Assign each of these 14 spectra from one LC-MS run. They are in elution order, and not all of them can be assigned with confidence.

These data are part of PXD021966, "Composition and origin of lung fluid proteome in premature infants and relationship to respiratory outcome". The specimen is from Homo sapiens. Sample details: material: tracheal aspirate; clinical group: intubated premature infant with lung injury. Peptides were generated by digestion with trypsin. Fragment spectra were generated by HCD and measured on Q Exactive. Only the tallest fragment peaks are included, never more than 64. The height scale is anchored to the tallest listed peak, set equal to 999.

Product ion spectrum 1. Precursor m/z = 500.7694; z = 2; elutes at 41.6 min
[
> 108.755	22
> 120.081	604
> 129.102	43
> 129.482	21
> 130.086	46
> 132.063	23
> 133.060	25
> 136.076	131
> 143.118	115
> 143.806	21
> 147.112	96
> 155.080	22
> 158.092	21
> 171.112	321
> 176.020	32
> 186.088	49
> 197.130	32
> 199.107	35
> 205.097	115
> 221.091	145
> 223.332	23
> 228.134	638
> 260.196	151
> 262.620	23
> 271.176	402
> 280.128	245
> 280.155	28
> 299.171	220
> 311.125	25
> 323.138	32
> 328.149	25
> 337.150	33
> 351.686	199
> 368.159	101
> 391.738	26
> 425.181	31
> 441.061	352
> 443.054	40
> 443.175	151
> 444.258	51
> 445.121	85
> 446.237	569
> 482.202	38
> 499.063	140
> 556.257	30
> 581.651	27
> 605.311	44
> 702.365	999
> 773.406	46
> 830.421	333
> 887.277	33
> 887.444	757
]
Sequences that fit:
- LGGAPTEDLK | 99%
Matched intensity: 60%
From protein: Mesothelin (MSLN, Q13421)
Position in protein: 508-517
Observed mass: 999.524 Da
Fragment ions:
* 147.112 = y1
* 260.196 = y2
* 605.311 = y5
* 702.365 = y6
* 351.686 = y6++
* 773.406 = y7
* 830.421 = y8
* 887.444 = y9
* 171.112 = b2
* 228.134 = b3
* 299.171 = b4
* 129.102 = y1-H2O
* 130.086 = y1-NH3
* 143.118 = a2
* 271.176 = a4
* 186.088 = internal GGA
* 199.107 = internal PT
* 328.149 = internal PTE
* 443.175 = internal PTED
* 556.257 = internal PTEDL

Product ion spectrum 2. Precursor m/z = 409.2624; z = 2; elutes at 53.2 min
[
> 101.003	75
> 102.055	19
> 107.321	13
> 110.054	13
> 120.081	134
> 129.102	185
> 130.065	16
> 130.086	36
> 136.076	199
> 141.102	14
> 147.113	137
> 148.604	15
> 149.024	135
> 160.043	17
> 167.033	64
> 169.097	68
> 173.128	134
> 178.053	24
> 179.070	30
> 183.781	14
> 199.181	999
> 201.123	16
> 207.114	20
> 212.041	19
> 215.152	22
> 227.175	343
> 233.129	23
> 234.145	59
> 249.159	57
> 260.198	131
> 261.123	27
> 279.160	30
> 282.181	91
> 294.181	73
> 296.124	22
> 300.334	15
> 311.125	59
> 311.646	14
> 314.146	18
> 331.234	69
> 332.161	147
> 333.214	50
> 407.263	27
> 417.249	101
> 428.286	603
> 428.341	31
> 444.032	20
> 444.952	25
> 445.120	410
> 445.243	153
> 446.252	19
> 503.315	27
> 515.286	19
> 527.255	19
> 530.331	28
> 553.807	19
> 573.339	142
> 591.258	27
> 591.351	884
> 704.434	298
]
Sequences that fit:
- LLYPAIK | 99%
Matched intensity: 68%
From protein: BPI fold-containing family B member 1 (BPIFB1, Q8TDL5)
Position in protein: 234-240
Observed mass: 816.510 Da
Fragment ions:
* 147.113 = y1
* 260.198 = y2
* 331.234 = y3
* 428.286 = y4
* 591.351 = y5
* 704.434 = y6
* 227.175 = b2
* 129.102 = y1-H2O
* 130.086 = y1-NH3
* 199.181 = a2
* 141.102 = internal PA-CO
* 169.097 = internal PA
* 233.129 = internal YP-CO
* 261.123 = internal YP
* 282.181 = internal PAI
* 332.161 = internal YPA
* 445.243 = internal LYPA
* 136.076 = Imm-Y

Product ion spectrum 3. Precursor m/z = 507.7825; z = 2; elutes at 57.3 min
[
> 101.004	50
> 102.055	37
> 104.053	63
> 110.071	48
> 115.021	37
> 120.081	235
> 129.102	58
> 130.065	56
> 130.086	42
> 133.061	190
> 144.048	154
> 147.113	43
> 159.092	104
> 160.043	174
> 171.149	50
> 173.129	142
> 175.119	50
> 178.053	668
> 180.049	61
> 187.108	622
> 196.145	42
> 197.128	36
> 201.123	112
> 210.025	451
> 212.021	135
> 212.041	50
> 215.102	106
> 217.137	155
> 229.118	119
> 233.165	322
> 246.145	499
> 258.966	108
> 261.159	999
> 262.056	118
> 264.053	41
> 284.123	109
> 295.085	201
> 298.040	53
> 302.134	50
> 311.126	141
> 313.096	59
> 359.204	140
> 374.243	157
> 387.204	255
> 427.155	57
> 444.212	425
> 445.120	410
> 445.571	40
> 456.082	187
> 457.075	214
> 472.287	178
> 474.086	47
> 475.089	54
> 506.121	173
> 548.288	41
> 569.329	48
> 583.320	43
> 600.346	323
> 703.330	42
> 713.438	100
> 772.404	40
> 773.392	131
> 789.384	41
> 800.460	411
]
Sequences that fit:
- DVSLQLPSR | 50%
- DVSIQLPSR | 50%
Observed mass: 1013.550 Da
Fragment ions, assuming the first:
* 175.119 = y1
* 359.204 = y3
* 472.287 = y4
* 600.346 = y5
* 713.438 = y6
* 800.460 = y7
* 215.102 = b2
* 302.134 = b3
* 583.320 = y5-NH3
* 284.123 = b3-H2O
* 187.108 = a2

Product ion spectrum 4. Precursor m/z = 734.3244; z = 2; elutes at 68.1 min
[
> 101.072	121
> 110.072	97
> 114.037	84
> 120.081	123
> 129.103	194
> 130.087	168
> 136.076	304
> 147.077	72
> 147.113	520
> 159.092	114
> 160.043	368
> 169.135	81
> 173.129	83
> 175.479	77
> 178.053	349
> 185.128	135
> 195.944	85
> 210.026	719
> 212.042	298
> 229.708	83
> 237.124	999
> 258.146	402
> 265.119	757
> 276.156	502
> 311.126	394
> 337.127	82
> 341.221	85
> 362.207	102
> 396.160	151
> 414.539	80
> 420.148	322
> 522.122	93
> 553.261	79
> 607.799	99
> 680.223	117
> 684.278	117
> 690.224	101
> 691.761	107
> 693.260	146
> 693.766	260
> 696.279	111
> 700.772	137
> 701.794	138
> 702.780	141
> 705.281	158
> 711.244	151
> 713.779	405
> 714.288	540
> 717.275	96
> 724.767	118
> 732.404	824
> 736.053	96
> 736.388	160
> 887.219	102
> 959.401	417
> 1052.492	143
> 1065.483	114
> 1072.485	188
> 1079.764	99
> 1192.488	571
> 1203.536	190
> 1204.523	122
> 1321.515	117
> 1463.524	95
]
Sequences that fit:
- TYMLAFDVNDEK and a sodium ion in place of a proton (+21.982 Da), position not fixed by the fragments | 40%
- other | 60%
Observed mass: 1466.634 Da
Fragment ions:
* 147.113 = y1
* 276.156 = y2
* 959.401 = y8
* 1072.485 = y9
* 1203.536 = y10
* 265.119 = b2
* 396.160 = b3
* 1192.488 = b10
* 129.103 = y1-H2O
* 130.087 = y1-NH3
* 258.146 = y2-H2O
* 237.124 = a2
* 120.081 = Imm-F
* 136.076 = Imm-Y

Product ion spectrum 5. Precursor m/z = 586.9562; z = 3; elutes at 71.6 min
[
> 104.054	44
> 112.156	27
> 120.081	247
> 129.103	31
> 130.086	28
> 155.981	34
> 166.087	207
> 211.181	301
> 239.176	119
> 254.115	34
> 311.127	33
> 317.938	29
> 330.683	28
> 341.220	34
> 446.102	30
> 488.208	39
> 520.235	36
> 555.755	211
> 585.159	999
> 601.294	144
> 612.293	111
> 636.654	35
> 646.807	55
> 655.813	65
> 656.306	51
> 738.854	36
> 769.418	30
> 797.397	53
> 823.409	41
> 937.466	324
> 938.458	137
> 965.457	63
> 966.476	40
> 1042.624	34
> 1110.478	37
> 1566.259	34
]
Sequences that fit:
- HRLEDMEQALSPSVF | 70%
- other | 30%
Observed mass: 1757.847 Da
Fragment ions:
* 166.087 = y1
* 520.235 = b8++
* 1110.478 = b9
* 555.755 = b9++
* 612.293 = b10++
* 655.813 = b11++
* 797.397 = b14++
* 646.807 = b11-H2O++
* 738.854 = b13-H2O++
* 104.054 = Imm-M
* 120.081 = Imm-F

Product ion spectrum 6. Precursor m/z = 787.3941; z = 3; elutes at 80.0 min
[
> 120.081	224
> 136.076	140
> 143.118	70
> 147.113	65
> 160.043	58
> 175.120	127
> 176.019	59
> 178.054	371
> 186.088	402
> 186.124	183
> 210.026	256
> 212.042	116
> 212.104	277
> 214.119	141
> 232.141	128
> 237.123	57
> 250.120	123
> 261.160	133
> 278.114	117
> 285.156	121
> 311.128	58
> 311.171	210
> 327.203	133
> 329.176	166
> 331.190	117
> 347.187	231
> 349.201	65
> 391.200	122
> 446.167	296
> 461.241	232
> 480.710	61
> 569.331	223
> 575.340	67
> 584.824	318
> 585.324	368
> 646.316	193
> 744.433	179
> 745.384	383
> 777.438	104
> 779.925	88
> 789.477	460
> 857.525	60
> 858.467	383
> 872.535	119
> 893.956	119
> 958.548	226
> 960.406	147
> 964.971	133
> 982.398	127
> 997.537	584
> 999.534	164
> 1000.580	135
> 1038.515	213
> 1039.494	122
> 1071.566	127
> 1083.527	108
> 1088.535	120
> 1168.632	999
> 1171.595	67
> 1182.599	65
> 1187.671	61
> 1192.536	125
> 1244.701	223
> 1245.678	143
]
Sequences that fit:
- GQVFDQNGNPLPNVIVEVQDR + a sodium ion in place of a proton (+21.982 Da) (site open) | 90%
From protein: Carboxypeptidase M (CPM, P14384)
Position in protein: 317-337
Observed mass: 2359.160 Da
Fragment ions:
* 175.120 = y1
* 646.316 = y5
* 745.384 = y6
* 858.467 = y7
* 1168.632 = y10
* 584.824 = y10++
* 964.971 = y17++
* 1038.515 = y18++
* 186.088 = b2
* 285.156 = b3
* 982.398 = b9
* 1192.536 = b11
* 311.171 = internal PNV
* 327.203 = internal NVI
* 120.081 = Imm-F
* 585.324 = y10++ M+1

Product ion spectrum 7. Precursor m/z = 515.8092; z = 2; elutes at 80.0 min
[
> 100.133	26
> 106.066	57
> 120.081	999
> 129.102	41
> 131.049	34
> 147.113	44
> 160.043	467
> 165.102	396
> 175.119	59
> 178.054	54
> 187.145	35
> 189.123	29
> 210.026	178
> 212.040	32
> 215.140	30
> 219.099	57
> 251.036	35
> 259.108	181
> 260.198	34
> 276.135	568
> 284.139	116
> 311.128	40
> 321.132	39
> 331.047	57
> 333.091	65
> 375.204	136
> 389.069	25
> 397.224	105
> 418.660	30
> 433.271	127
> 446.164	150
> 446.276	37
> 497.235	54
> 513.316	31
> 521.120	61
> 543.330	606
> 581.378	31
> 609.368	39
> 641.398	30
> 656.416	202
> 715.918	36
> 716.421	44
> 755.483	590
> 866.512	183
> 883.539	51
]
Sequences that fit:
- FQVLPWLK | 99%
Matched intensity: 62%
From protein: Complement factor B (CFB, P00751)
Position in protein: 746-753
Observed mass: 1029.604 Da
Fragment ions:
* 147.113 = y1
* 260.198 = y2
* 446.276 = y3
* 543.330 = y4
* 656.416 = y5
* 755.483 = y6
* 883.539 = y7
* 276.135 = b2
* 375.204 = b3
* 129.102 = y1-H2O
* 866.512 = y7-NH3
* 259.108 = b2-NH3
* 284.139 = internal PW
* 397.224 = internal LPW
* 120.081 = Imm-F

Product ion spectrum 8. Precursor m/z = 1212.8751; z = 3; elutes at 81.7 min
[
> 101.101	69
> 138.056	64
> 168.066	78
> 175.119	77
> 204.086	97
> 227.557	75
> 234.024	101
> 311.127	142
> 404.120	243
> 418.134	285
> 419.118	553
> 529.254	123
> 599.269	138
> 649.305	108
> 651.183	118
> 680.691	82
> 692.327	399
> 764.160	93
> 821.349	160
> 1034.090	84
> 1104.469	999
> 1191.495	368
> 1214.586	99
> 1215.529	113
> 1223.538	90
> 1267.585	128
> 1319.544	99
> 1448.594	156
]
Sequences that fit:
- ADDKVYPGEQYTYMLLATEEQSPGEGDGNCVTR | 90%
Matched intensity: 53%
From protein: Ceruloplasmin (CP, P00450)
Position in protein: 145-177
Observed mass: 3635.603 Da
Fragment ions:
* 175.119 = y1
* 649.305 = y6
* 821.349 = y8
* 1104.469 = y11
* 1191.495 = y12
* 1319.544 = y13
* 1448.594 = y14
* 1267.585 = y23++
* 529.254 = b5
* 692.327 = b6
* 1223.538 = b21++

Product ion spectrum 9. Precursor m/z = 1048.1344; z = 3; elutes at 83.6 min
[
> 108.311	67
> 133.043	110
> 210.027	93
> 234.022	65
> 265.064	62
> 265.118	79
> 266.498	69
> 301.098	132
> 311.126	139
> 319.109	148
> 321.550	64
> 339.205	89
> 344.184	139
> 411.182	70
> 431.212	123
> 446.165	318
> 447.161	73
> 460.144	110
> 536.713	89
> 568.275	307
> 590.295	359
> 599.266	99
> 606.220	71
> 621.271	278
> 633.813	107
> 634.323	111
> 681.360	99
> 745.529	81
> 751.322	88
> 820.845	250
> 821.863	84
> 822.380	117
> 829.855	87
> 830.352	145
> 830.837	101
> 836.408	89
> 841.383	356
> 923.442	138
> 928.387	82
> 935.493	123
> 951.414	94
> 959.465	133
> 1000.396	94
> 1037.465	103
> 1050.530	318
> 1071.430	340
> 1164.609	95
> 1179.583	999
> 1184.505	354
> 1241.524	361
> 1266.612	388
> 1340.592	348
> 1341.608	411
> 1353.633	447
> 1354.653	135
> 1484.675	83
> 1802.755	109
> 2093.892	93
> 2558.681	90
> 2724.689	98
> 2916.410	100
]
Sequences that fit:
- WDAHTTC[Carbamidomethyl]QALGVC[Carbamidomethyl]GTMSSPLQC[Carbamidomethyl]IHSPDL | 99%
Matched intensity: 61%
From protein: Pulmonary surfactant-associated protein B (SFTPB, P07988)
Position in protein: 354-381
Observed mass: 3141.381 Da
Fragment ions:
* 344.184 = y3
* 431.212 = y4
* 568.275 = y5
* 681.360 = y6
* 841.383 = y7
* 1179.583 = y10
* 590.295 = y10++
* 1266.612 = y11
* 633.813 = y11++
* 1353.633 = y12
* 1484.675 = y13
* 1802.755 = y16
* 951.414 = y17++
* 1000.396 = b8
* 1071.430 = b9
* 1184.505 = b10
* 1241.524 = b11
* 621.271 = b11++
* 1340.592 = b12
* 829.855 = b15++
* 820.845 = b15-H2O++
* 301.098 = internal C[Carbamidomethyl]GT-H2O
* 319.109 = internal C[Carbamidomethyl]GT
* 411.182 = internal C[Carbamidomethyl]IH
* 133.043 = Imm-C(cam)
* 830.352 = b15++ M+1

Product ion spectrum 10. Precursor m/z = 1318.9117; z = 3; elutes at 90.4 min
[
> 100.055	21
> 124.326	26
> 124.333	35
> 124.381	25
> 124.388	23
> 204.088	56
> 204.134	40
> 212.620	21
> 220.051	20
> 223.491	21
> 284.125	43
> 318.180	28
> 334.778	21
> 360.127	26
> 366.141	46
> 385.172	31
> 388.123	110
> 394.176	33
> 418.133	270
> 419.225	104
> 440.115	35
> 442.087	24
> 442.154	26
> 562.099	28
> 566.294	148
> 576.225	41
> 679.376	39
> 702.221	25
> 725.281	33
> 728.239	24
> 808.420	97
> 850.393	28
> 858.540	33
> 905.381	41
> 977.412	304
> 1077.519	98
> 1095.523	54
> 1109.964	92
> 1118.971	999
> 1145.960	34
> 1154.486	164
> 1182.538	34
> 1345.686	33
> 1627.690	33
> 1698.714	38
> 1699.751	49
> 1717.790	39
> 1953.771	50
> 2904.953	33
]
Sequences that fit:
- FTYPTGESLVYSNWAPGEPNDDGGSEDC[Carbamidomethyl]VEIFTNGK with an M+2 precursor | 55%
- FTYPTGESLVYSN[Deamidated]WAPGEPNDDGGSEDC[Carbamidomethyl]VEIFTNGK with an M+1 precursor | 35%
From protein: Pulmonary surfactant-associated protein D (SFTPD, P35247)
Position in protein: 324-359
Observed mass: 3953.713 Da (M+2 peak)
Fragment ions, assuming the first:
* 204.134 = y2
* 318.180 = y3
* 419.225 = y4
* 566.294 = y5
* 679.376 = y6
* 808.420 = y7
* 1182.538 = y10
* 1627.690 = y15
* 977.412 = y18++
* 1118.971 = y21++
* 1154.486 = y22++
* 1109.964 = y21-H2O++
* 394.176 = b3-H2O
* 1077.519 = b10-H2O
* 1699.751 = b15-NH3
* 284.125 = internal PGE
* 385.172 = internal PTGE
* 442.154 = internal PNDD

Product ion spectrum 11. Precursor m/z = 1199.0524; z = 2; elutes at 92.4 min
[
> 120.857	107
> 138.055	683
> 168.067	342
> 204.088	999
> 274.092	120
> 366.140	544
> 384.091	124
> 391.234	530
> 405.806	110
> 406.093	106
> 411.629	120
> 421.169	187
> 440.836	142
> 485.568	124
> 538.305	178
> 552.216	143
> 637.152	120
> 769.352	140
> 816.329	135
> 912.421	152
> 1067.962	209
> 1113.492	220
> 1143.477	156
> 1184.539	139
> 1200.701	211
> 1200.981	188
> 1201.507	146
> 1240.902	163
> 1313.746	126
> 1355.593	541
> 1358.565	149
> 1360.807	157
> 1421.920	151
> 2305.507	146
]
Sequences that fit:
- GYEAMYTLLGNAN[Deamidated]GATC[Carbamidomethyl]AFPFK | 75%
- other | 25%
Observed mass: 2396.090 Da
Fragment ions:
* 391.234 = y3
* 538.305 = y4
* 1113.492 = y10
* 1184.539 = y11
* 1355.593 = y13
* 421.169 = b4
* 552.216 = b5
* 816.329 = b7

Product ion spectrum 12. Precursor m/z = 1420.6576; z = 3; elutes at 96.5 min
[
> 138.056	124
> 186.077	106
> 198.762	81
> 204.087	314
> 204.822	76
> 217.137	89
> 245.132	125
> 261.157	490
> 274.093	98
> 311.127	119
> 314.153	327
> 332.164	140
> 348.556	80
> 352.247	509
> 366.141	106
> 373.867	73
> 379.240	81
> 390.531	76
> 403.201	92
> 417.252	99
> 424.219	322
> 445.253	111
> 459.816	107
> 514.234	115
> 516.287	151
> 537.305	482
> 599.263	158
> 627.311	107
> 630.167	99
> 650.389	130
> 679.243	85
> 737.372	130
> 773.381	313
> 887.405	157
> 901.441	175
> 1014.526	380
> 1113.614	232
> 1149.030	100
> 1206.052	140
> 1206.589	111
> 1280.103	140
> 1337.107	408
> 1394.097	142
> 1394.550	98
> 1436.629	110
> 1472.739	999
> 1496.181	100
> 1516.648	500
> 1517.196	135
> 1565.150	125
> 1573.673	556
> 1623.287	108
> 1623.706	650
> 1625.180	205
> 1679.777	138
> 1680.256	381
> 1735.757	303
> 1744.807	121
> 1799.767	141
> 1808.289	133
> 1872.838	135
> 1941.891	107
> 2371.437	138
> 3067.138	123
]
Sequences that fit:
- MLSLAEQQLVDC[Carbamidomethyl]AQDFNN[Deamidated]HGC[Carbamidomethyl]QGGLPSQAFEYILYNK | 60%
- MLSLAEQQLVDC[Carbamidomethyl]AQDFNNHGC[Carbamidomethyl]Q[Deamidated]GGLPSQAFEYILYNK | 15%
- MLSLAEQQLVDC[Carbamidomethyl]AQDFN[Deamidated]NHGC[Carbamidomethyl]QGGLPSQAFEYILYNK | 15%
From protein: Pro-cathepsin H (CTSH, P09668)
Position in protein: 161-197
Observed mass: 4258.951 Da
Fragment ions, assuming the first:
* 261.157 = y2
* 424.219 = y3
* 537.305 = y4
* 650.389 = y5
* 1472.739 = y12
* 1149.030 = y20++
* 1206.052 = y21++
* 1337.107 = y23++
* 1436.629 = y25++
* 1516.648 = y26++
* 1623.706 = y28++
* 1680.256 = y29++
* 1808.289 = y31++
* 1872.838 = y32++
* 245.132 = b2
* 332.164 = b3
* 445.253 = b4
* 516.287 = b5
* 773.381 = b7
* 901.441 = b8
* 1014.526 = b9
* 1113.614 = b10
* 1565.150 = y27-H2O++
* 1735.757 = y30-NH3++
* 314.153 = b3-H2O
* 627.311 = b6-H2O
* 217.137 = a2
* 417.252 = a4

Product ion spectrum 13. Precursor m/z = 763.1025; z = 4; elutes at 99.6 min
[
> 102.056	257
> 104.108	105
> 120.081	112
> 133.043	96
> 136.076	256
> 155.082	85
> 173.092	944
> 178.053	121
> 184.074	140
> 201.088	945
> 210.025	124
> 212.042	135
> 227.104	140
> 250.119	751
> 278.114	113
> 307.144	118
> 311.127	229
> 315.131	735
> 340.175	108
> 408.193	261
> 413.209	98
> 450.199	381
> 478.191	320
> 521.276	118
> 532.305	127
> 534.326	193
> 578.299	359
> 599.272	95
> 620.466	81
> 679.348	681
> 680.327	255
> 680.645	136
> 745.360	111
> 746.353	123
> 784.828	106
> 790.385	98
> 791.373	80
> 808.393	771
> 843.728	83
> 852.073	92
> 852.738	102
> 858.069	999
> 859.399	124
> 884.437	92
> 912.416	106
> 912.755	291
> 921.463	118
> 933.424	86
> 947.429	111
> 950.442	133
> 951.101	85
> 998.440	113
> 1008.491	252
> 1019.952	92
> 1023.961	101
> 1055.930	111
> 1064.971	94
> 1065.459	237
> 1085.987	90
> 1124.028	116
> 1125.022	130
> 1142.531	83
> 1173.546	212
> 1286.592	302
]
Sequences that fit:
- AENYPEVSIDQVGQVLTC[Carbamidomethyl]SLETGLTC[Carbamidomethyl]K with a calcium ion in place of two protons (+37.947 Da) (unlocalised) | 90%
From protein: Mucin-5B (MUC5B, Q9HC84)
Position in protein: 1832-1858
Observed mass: 3048.381 Da
Fragment ions:
* 307.144 = y2
* 408.193 = y3
* 521.276 = y4
* 578.299 = y5
* 679.348 = y6
* 340.175 = y6++
* 808.393 = y7
* 921.463 = y8
* 1008.491 = y9
* 1023.961 = y18++
* 1124.028 = y20++
* 1173.546 = y21++
* 1286.592 = y23++
* 201.088 = b2
* 315.131 = b3
* 478.191 = b4
* 790.385 = y7-H2O
* 791.373 = y7-NH3
* 173.092 = a2
* 450.199 = a4
* 227.104 = internal PE
* 250.119 = internal NY-CO
* 278.114 = internal NY
* 102.056 = Imm-E
* 133.043 = Imm-C(cam)
* 136.076 = Imm-Y

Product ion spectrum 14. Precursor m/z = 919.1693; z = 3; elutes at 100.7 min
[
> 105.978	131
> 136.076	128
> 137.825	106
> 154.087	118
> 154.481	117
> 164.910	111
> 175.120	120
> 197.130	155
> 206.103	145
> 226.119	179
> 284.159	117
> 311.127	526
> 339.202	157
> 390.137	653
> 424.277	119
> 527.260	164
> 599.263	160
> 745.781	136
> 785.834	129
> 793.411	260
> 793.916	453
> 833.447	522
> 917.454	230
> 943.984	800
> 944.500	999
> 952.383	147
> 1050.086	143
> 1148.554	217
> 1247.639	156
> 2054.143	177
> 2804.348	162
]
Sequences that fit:
- LSASLSPVIPGFPQIVNSNPLTEAFR with an M+1 precursor | 90%
Matched intensity: 40%
From protein: Cadherin-related family member 3 (CDHR3, Q6ZTQ4)
Position in protein: 48-73
Observed mass: 2754.486 Da (M+1 peak)
Fragment ions:
* 175.120 = y1
* 833.447 = y7
* 1148.554 = y10
* 1247.639 = y11
* 793.411 = y14++
* 943.984 = y17++
* 1050.086 = y19++
* 284.159 = internal SPV
* 339.202 = internal PQI
* 527.260 = internal PGFPQ
* 793.916 = y14++ M+1